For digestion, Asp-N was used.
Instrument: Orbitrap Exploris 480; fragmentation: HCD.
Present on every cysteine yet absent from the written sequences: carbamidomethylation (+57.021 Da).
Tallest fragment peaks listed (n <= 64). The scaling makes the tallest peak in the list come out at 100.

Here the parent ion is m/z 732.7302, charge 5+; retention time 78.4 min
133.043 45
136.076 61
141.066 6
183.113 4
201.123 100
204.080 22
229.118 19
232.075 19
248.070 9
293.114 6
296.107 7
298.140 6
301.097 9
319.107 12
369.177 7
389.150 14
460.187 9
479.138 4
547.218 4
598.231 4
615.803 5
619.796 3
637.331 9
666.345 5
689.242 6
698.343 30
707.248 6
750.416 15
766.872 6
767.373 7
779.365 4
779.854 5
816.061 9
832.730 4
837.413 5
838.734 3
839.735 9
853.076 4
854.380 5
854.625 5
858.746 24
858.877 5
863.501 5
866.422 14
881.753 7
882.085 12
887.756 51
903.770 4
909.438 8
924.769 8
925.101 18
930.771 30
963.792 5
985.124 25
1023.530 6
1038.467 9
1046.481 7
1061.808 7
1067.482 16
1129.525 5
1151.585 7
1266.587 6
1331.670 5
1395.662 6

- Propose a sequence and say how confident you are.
  - DLCASCYESGATTTRHTTDHPM[Oxidation]QCILTRVDF (prob. 0.90)

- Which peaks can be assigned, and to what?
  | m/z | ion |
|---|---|
| 637.33 | y5 |
| 750.42 | y6 |
| 863.50 | y7 |
| 1023.53 | y8 |
| 1151.59 | y9 |
| 698.34 | y11(2+) |
| 766.87 | y12(2+) |
| 816.06 | y20(3+) |
| 839.74 | y21(3+) |
| 858.75 | y22(3+) |
| 887.76 | y23(3+) |
| 930.77 | y24(3+) |
| 985.12 | y25(3+) |
| 1038.47 | y26(3+) |
| 1067.48 | y27(3+) |
| 229.12 | b2 |
| 389.15 | b3 |
| 460.19 | b4 |
| 547.22 | b5 |
| 707.25 | b6 |
| 1331.67 | y11-64 |
| 666.35 | y11-64(2+) |
| 689.24 | b6-18 |
| 201.12 | a2 |
| 204.08 | int CA-28 |
| 232.08 | int CA |
| 248.07 | int SC |
| 293.11 | int YE |
| 301.10 | int CAS-18 |
| 319.11 | int CAS |
| 479.14 | int CASC |
| 133.04 | imm. C(cam) |
| 136.08 | imm. Y |
| 767.37 | y12(2+) M+1 |

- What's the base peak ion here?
  It is a2 at m/z 201.123: the first 2 residues (DL), charge 1+, minus CO.

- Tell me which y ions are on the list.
  y5, y6, y7, y8, y9, y11, y12, y20, y21, y22, y23, y24, y25, y26 and y27.

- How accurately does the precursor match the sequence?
  +6.5 ppm, based on a calculated m/z of 732.7255.

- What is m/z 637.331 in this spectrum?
  m/z 637.331 is labelled y5, which refers to the last 5 residues (TRVDF), charge 1+.